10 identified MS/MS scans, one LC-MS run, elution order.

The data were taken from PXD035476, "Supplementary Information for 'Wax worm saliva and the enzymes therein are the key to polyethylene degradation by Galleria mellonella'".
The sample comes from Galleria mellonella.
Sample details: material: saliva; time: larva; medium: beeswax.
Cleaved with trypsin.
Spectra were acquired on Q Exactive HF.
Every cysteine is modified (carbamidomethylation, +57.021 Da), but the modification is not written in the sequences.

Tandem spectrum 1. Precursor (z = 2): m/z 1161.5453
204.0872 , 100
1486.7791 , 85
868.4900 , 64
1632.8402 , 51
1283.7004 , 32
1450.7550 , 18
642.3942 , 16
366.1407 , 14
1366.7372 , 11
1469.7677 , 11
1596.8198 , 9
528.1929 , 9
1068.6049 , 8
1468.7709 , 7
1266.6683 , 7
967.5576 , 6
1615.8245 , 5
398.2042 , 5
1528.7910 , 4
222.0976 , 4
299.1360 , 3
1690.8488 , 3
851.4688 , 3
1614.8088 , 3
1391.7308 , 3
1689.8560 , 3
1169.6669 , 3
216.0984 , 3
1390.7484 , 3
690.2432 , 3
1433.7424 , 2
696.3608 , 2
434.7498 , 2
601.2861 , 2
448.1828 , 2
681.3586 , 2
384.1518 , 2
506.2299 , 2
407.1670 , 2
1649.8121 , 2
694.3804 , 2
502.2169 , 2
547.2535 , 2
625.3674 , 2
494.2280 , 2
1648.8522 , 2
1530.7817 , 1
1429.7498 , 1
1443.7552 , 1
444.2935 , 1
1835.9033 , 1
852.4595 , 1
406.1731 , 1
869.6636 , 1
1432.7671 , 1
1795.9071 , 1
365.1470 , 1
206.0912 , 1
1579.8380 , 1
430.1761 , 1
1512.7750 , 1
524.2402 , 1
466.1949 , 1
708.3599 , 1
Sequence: N[Glycan:HexNAc2Hex3Fuc1]TTVPEPTGIVR
Match confidence: highly likely
Molecular formula: C95H160N18O48
Calculated monoisotopic mass: 2321.0632 Da
Precursor mass error: +5.5 ppm
Fragment assignments: oxonium HexNAc (204.0872), b2 (216.0984), b3-H2O (299.1360), oxonium HexHexNAc (366.1407), b4-H2O (398.2042), y8^2 (434.7498), y4 (444.2935), oxonium Hex2HexNAc (528.1929), y6-NH3 (625.3674), y6 (642.3942), y8-NH3 (851.4688), y8 (868.4900), y9 (967.5576), y10 (1068.6049), Y0 (1283.7004), Y1 (1486.7791), Y1+Fuc (1632.8402), Y2 (1689.8560), Y2 M+1 (1690.8488), Y2+Fuc (1835.9033)

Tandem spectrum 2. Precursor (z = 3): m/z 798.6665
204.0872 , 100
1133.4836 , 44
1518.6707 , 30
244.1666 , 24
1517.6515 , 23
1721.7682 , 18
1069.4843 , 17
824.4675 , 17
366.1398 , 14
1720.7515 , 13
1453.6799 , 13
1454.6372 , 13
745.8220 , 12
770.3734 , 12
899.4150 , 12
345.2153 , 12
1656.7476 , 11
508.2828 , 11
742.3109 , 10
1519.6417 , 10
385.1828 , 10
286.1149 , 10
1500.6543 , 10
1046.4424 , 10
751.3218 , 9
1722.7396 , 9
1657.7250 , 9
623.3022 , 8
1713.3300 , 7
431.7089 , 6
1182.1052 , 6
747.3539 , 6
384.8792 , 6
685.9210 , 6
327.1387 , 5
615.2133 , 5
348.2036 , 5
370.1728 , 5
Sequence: GNNVSM[Oxidation]EFDYTPK carrying about 876 Da of N-glycan of unsettled composition
Match confidence: highly likely
Fragment assignments: oxonium HexNAc (204.0872), y2 (244.1666), b3 (286.1149), y3 (345.2153), oxonium HexHexNAc (366.1398), b4 (385.1828), y4 (508.2828), y5 (623.3022), y6 (770.3734), y7 (899.4150), y8 (1046.4424), y9-CH4SO (1069.4843), y9 (1133.4836), Y0 (1517.6515), Y1 (1720.7515), Y1 M+1 (1721.7682)

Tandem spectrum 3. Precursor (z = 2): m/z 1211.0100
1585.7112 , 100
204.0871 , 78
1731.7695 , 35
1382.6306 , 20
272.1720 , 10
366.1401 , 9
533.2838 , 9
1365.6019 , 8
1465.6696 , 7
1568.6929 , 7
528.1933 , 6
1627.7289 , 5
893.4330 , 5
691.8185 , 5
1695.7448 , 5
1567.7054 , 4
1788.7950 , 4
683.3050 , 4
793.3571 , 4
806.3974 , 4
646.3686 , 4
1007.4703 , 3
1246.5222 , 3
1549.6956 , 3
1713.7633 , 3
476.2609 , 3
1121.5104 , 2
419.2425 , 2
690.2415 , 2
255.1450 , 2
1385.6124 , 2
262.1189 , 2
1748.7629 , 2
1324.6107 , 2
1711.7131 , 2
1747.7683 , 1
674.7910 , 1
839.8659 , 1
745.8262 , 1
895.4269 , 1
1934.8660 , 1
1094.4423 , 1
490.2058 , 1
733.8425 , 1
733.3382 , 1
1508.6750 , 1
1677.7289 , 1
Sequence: FNNNSCLGGFPR with an N-glycan of composition HexNAc2Hex3Fuc1 (+1038.375 Da); the site is not settled
Match confidence: highly likely
Fragment assignments: oxonium HexNAc (204.0871), y2-NH3 (255.1450), b2 (262.1189), y2 (272.1720), oxonium HexHexNAc (366.1401), y3 (419.2425), y4 (476.2609), b4 (490.2058), oxonium Hex2HexNAc (528.1933), y5 (533.2838), y6 (646.3686), Y0^2 (691.8185), Y1^2 (793.3571), y7 (806.3974), y8 (893.4330), y9 (1007.4703), b10-NH3 (1094.4423), y10 (1121.5104), Y0 (1382.6306), Y1 (1585.7112), Y1+Fuc (1731.7695), Y2 (1788.7950), Y2+Fuc (1934.8660)

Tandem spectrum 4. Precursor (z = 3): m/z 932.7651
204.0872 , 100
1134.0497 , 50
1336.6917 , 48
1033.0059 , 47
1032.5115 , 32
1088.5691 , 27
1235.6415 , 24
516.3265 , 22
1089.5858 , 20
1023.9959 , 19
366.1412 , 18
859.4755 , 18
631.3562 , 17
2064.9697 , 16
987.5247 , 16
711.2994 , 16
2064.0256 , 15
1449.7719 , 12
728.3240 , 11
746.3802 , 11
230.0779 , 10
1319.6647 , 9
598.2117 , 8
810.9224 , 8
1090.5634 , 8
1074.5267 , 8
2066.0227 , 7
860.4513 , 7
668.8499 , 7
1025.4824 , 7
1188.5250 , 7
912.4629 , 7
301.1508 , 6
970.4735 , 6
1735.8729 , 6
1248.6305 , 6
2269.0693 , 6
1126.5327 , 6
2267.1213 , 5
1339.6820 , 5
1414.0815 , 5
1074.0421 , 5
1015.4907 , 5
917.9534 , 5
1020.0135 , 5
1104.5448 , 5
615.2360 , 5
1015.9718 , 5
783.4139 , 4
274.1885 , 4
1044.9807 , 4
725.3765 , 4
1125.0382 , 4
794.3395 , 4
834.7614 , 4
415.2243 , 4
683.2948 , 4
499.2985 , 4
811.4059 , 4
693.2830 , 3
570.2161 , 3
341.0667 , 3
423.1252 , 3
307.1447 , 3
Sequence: GGDVDGN[Glycan:HexNAc2Hex2]ITFTQLDDNKVR via the M+2 peak
Match confidence: highly likely
Molecular formula: C114H184N28O53
Calculated monoisotopic mass: 2793.2564 Da
Fragment assignments: oxonium HexNAc (204.0872), b3 (230.0779), y2 (274.1885), oxonium HexHexNAc (366.1412), y4-NH3 (499.2985), y4 (516.3265), b7-NH3 (598.2117), b7 (615.2360), y5 (631.3562), y11^2 (668.8499), b8-NH3 (711.2994), b8 (728.3240), y6 (746.3802), y14^2 (810.9224), y8 (987.5247), Y0^2 (1032.5115), Y0^2 M+1 (1033.0059), y9 (1088.5691), Y1^2 (1134.0497), b12-NH3 (1188.5250), y10 (1235.6415), y11-NH3 (1319.6647), y11 (1336.6917), y12 (1449.7719), y15 (1735.8729), Y0 (2064.0256)

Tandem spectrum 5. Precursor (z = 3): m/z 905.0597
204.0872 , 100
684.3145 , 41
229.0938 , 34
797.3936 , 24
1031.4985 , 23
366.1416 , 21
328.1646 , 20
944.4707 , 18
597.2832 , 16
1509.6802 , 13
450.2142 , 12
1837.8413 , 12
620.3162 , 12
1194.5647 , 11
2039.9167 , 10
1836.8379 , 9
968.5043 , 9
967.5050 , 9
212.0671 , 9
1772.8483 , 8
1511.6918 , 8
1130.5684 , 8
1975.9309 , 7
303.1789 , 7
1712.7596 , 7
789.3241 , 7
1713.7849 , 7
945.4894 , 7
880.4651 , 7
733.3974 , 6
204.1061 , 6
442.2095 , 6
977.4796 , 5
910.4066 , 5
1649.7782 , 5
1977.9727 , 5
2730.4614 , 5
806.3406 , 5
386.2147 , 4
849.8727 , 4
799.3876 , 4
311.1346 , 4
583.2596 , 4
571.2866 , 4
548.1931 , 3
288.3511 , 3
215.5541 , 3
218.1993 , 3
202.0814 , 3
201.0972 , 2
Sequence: NNVNSNYSFLSFM[Oxidation]QR carrying about 876 Da of N-glycan of unsettled composition
Match confidence: highly likely
Fragment assignments: a2 (201.0972), internal NS (202.0814), oxonium HexNAc (204.0872), b2-NH3 (212.0671), b2 (229.0938), y2 (303.1789), b3-NH3 (311.1346), b3 (328.1646), oxonium HexHexNAc (366.1416), y3-CH4SO (386.2147), b4 (442.2095), y3 (450.2142), y4 (597.2832), y5-CH4SO (620.3162), y5 (684.3145), y6-CH4SO (733.3974), b7-NH3 (789.3241), y6 (797.3936), b7 (806.3406), y7-CH4SO (880.4651), y7 (944.4707), y8-CH4SO (967.5050), y8-CH4SO M+1 (968.5043), y8 (1031.4985), y9-CH4SO (1130.5684), y9 (1194.5647), y12 (1509.6802), Y0 (1836.8379), Y0 M+1 (1837.8413), Y1 (2039.9167)

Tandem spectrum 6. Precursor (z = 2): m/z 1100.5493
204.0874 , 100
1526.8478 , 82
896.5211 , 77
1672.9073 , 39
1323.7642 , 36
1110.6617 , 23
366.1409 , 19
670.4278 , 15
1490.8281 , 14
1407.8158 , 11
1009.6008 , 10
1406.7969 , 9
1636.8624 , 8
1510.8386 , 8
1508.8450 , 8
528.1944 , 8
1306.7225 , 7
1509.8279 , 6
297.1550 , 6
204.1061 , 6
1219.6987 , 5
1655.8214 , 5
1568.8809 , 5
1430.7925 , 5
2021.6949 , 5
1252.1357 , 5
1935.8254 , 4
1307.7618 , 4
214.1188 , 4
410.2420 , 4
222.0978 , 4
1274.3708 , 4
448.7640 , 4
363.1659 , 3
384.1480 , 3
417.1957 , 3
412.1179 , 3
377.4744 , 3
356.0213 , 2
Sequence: N[Glycan:HexNAc2Hex2Fuc1]VTIPEPTAILR
Match confidence: highly likely
Molecular formula: C93H158N18O42
Calculated monoisotopic mass: 2199.0781 Da
Precursor mass error: +2.7 ppm
Fragment assignments: oxonium HexNAc (204.0874), b2 (214.1188), b3-H2O (297.1550), oxonium HexHexNAc (366.1409), b4-H2O (410.2420), y8^2 (448.7640), oxonium Hex2HexNAc (528.1944), y6 (670.4278), y8 (896.5211), y9 (1009.6008), y10 (1110.6617), Y0 (1323.7642), Y1 (1526.8478), Y1+Fuc (1672.9073)

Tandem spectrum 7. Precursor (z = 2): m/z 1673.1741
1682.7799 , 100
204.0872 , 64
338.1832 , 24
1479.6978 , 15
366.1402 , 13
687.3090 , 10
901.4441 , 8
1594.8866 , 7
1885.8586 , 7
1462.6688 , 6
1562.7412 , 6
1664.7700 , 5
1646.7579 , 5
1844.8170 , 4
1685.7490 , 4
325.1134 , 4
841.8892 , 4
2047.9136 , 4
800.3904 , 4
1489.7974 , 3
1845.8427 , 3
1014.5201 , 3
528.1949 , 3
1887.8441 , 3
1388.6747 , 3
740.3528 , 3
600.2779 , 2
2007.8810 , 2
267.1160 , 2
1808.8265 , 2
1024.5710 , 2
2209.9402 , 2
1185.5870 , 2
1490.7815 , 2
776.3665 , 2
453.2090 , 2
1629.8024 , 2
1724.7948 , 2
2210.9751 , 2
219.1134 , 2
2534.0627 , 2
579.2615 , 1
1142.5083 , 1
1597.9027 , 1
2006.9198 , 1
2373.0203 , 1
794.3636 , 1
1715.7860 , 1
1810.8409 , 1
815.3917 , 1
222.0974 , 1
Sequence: YMGN[Glycan:HexNAc2Hex9]LTLSFDYR via the M+1 peak
Match confidence: highly likely
Molecular formula: C137H214N18O75S
Calculated monoisotopic mass: 3343.3206 Da
Fragment assignments: oxonium HexNAc (204.0872), a2 (267.1160), y2 (338.1832), oxonium HexHexNAc (366.1402), y3 (453.2090), oxonium Hex2HexNAc (528.1949), b5 (579.2615), y4 (600.2779), y5 (687.3090), Y0^2 (740.3528), b7-NH3 (776.3665), y6 (800.3904), Y1^2 (841.8892), y7 (901.4441), y8 (1014.5201), b10 (1142.5083), y10 (1185.5870), Y0 (1479.6978), Y1 (1682.7799), Y2 (1885.8586), Y3 (2047.9136), Y4 (2209.9402)

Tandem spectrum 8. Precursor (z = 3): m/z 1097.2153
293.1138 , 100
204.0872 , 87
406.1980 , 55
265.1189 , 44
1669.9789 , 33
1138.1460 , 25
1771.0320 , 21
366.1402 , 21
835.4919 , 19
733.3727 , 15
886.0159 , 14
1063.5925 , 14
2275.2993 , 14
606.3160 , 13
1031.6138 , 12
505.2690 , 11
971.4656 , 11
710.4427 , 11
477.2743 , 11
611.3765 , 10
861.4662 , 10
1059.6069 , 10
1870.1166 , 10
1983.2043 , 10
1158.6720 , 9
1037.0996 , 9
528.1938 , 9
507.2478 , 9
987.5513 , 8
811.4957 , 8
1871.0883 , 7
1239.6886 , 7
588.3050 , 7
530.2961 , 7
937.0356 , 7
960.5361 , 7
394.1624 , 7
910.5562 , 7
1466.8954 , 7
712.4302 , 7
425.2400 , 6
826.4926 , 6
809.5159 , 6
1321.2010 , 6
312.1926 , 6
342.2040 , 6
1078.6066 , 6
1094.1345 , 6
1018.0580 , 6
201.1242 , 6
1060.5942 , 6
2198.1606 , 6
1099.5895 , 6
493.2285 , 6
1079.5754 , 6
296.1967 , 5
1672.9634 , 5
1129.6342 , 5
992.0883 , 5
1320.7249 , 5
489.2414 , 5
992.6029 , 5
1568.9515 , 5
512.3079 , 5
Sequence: YELVTPLTSLVVVKPN[Glycan:HexNAc2Hex5]ATK via the M+1 peak
Match confidence: highly likely
Molecular formula: C142H238N24O63
Calculated monoisotopic mass: 3287.6158 Da
Fragment assignments: internal VT (201.1242), oxonium HexNAc (204.0872), a2 (265.1189), b2 (293.1138), internal TPL (312.1926), internal ELV (342.2040), oxonium HexHexNAc (366.1402), b3 (406.1980), a4 (477.2743), b4 (505.2690), internal PLTSL (512.3079), oxonium Hex2HexNAc (528.1938), y5 (530.2961), b5-H2O (588.3050), b5 (606.3160), internal PLTSLV (611.3765), Y1^2 (1138.1460), Y2^2 (1239.6886), Y3^2 (1320.7249), y14 (1466.8954), Y1 (2275.2993)

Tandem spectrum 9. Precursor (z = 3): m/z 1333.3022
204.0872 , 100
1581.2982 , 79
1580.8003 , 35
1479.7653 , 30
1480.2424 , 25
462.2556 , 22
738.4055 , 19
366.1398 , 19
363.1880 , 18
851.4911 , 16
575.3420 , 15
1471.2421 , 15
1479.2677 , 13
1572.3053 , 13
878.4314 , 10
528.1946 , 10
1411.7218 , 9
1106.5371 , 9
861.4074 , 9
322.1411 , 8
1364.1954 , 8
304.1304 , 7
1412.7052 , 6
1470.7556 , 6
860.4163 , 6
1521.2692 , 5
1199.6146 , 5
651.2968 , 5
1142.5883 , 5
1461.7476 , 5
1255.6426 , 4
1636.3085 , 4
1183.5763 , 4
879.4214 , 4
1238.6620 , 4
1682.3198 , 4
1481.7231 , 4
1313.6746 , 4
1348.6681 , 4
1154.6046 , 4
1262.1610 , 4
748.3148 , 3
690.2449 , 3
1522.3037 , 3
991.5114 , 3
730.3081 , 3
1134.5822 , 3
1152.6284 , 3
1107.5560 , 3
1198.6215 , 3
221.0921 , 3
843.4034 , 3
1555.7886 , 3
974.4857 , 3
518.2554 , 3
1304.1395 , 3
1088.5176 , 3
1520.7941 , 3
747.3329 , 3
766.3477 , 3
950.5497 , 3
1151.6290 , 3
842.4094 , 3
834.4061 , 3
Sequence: YGTLTDNIIDIEKENSSNVLYIVTDK, glycosylated (about 1038 Da of glycan, composition uncertain), taking the precursor as the M+2 isotope peak
Match confidence: highly likely
Fragment assignments: oxonium HexNAc (204.0872), b2 (221.0921), b3-H2O (304.1304), b3 (322.1411), y3 (363.1880), oxonium HexHexNAc (366.1398), y4 (462.2556), b5-H2O (518.2554), oxonium Hex2HexNAc (528.1946), y5 (575.3420), b6 (651.2968), y6 (738.4055), b7-H2O (747.3329), b7-NH3 (748.3148), y7 (851.4911), b15^2 (860.4163), b8-NH3 (861.4074), b8 (878.4314), y8 (950.5497), b9-NH3 (974.4857), b9 (991.5114), b10-H2O (1088.5176), b10 (1106.5371), y10 (1151.6290), y10 M+1 (1152.6284), b21-NH3^2 (1183.5763), y11 (1238.6620), y22^2 (1262.1610), b12 (1348.6681), Y0^2 (1479.2677), Y0^2 M+1 (1479.7653), Y1^2 (1580.8003), Y1^2 M+1 (1581.2982), Y2^2 (1682.3198)

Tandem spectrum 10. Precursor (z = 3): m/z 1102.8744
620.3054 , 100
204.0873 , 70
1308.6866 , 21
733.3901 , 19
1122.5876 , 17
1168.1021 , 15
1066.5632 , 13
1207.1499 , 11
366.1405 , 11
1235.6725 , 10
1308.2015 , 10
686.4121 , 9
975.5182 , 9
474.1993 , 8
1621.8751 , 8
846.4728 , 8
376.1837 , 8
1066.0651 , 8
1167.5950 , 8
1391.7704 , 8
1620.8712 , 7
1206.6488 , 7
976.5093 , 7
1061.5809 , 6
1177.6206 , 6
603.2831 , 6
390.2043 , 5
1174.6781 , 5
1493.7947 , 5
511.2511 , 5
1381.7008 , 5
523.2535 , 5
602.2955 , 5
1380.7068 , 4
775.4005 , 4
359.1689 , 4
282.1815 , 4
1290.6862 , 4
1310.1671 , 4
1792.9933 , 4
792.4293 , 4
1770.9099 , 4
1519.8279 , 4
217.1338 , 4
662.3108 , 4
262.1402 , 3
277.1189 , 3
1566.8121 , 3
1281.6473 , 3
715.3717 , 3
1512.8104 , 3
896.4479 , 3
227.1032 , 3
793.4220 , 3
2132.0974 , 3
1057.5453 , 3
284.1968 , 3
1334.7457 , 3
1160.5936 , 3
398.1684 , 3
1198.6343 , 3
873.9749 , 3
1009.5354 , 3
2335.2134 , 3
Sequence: APIPEGN[Glycan:HexNAc2Hex3]ITQGVIFELLPFNDK via the M+2 peak
Match confidence: highly likely
Molecular formula: C146H230N28O58
Calculated monoisotopic mass: 3303.5909 Da
Fragment assignments: oxonium HexNAc (204.0873), internal PE (227.1032), y2 (262.1402), internal FE (277.1189), b3 (282.1815), oxonium HexHexNAc (366.1405), y3 (376.1837), internal IFE (390.2043), internal PEGN (398.1684), internal PFND (474.1993), internal PEGNI (511.2511), y4 (523.2535), y5-H2O (602.2955), y5-NH3 (603.2831), y5 (620.3054), b7-NH3 (662.3108), y6-H2O (715.3717), y6 (733.3901), b8-NH3 (775.4005), b8 (792.4293), y7 (846.4728), y8 (975.5182), y19-NH3^2 (1057.5453), y19^2 (1066.0651), y19^2 M+1 (1066.5632), y9 (1122.5876), b12-NH3 (1160.5936), b12 (1177.6206), Y0^2 (1206.6488), Y0^2 M+1 (1207.1499), y10 (1235.6725), Y1^2 (1308.2015), y11 (1334.7457), y12 (1391.7704), y13 (1519.8279), b15 (1566.8121), y14 (1620.8712), y14 M+1 (1621.8751), b17 (1792.9933)